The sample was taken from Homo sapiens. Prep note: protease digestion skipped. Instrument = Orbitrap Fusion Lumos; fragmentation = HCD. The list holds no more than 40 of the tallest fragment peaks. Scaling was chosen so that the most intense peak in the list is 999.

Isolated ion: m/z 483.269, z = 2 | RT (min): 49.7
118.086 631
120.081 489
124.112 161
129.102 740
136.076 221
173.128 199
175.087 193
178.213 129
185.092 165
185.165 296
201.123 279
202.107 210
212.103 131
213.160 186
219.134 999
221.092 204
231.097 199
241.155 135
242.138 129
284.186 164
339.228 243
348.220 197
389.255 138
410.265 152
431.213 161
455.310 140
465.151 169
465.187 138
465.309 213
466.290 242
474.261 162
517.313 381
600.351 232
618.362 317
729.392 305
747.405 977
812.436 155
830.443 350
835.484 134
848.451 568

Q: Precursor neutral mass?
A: It comes to 964.523 Da, via (m/z − 1.00728) × 2.

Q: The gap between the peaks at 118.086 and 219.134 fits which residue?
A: That is a gap of 101.048, so it matches threonine (T) (residue mass 101.048).

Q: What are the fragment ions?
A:
| m/z | ion |
|---|---|
| 118.09 | y1 |
| 120.08 | immonium F |
| 201.12 | y2-H2O |
| 219.13 | y2 |
| 231.10 | int(TE) |
| 389.26 | b3 |
| 431.21 | y4-H2O |
| 474.26 | precursor-H2O(2+) |
| 517.31 | b5 |
| 600.35 | b6-H2O |
| 618.36 | b6 |
| 729.39 | b7-H2O |
| 747.41 | b7 |
| 830.44 | b8-H2O |
| 848.45 | b8 |

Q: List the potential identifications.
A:
1) KFLGATETV, 0.99

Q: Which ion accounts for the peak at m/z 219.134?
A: The peak at m/z 219.134 comes from y2, that is, the last 2 residues (TV), charge 1+.

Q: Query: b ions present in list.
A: b3, b5, b6, b7 and b8.

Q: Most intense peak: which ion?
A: The ion observed at m/z 219.134 is y2. It represents the last 2 residues (TV), charge 1+.